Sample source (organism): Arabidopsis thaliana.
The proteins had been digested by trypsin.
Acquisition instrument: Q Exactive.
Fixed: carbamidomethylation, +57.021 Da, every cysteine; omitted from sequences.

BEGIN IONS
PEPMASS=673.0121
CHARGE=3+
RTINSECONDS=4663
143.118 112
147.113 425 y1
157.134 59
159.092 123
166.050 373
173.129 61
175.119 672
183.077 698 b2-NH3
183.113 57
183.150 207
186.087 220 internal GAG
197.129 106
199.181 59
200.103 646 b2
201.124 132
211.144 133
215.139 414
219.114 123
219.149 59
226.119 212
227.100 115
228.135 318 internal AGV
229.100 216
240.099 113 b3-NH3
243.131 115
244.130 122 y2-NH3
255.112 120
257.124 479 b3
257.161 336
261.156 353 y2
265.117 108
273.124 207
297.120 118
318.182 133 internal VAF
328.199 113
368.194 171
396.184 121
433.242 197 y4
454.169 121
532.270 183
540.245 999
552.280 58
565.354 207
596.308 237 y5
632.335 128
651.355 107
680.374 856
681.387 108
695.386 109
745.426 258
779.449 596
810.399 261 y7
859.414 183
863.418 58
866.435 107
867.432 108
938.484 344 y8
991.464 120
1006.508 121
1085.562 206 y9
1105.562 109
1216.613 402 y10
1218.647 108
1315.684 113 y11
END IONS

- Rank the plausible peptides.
  AQGAGVAFVMFKDVYTANK, probability 0.99

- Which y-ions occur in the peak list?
  y1, y2, y4, y5, y7, y8, y9, y10 and y11.

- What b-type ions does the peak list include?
  b2 and b3.

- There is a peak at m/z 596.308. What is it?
  For m/z 596.308, the assignment is y5: the last 5 residues (YTANK), charge 1+.